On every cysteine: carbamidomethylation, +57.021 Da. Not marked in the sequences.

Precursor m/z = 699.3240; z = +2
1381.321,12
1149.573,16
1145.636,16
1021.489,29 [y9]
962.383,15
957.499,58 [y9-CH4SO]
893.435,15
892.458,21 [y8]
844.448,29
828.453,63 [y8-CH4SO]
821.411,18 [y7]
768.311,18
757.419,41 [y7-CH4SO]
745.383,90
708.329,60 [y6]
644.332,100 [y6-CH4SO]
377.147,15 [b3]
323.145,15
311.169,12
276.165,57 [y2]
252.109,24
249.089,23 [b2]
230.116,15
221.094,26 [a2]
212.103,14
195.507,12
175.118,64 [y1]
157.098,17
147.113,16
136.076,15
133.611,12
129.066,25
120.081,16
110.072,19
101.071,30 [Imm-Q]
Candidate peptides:
  M(ox)TQEALGM(ox)VETR (very strong)
Error: +0.6 ppm
Bond coverage: 7 of 11

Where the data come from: Sample conditions: organism: human gut metagenome; material: feces. Protease for the digest: trypsin. MS/MS acquired on Q Exactive HF.